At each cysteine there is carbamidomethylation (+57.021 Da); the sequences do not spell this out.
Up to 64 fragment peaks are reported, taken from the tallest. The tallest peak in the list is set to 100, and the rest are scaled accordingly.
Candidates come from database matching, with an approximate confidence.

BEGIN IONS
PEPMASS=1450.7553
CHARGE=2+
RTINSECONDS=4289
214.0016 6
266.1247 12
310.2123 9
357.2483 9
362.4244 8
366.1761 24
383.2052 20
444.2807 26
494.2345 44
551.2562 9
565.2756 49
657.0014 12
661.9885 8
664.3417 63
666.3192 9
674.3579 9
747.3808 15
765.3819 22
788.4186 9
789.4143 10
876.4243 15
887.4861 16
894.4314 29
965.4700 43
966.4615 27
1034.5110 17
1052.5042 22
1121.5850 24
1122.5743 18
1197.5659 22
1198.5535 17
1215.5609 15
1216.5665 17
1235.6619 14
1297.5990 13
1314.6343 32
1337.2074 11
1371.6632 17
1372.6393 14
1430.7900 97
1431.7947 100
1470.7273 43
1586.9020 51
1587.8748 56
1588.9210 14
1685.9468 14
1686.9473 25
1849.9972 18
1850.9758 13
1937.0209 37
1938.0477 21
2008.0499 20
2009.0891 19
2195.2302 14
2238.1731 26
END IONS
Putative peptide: IDHQAVTEASYVGVPVISFVNTESPLK 99%
Modifications: none | Calculated monoisotopic mass: 2899.4967 Da | Intensity explained: 68% | Bond coverage: 17 of 26 | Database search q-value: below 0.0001 | Neutral mass: 2899.496 Da | Order taken from the database: I1-H3, P15-I17, S18-F19, N21-E23, P25-K27
Matched peaks:
266.12 → internal HQ
310.21 → internal PVI
357.25 → y3+
366.18 → b3+
444.28 → y4+
494.23 → b4+
565.28 → b5+
664.34 → b6+
747.38 → b7-H2O+
765.38 → b7+
788.42 → y7+
876.42 → b8-H2O+
887.49 → y8+
894.43 → b8+
965.47 → b9+
1052.50 → b10+
1121.59 → y10+
1197.57 → b11-H2O+
1198.55 → b11-NH3+
1215.56 → b11+
1216.57 → b11+ isotope
1297.60 → b12-NH3+
1314.63 → b12+
1371.66 → b13+
1430.79 → y13+
1431.79 → y13+ isotope
1470.73 → b14+
1586.90 → y15+
1685.95 → y16+
1686.95 → y16+ isotope

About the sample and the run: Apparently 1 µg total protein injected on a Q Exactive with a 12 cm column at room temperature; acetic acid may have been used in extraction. Enzyme used for proteolysis: trypsin. Spectra were acquired by HCD fragmentation.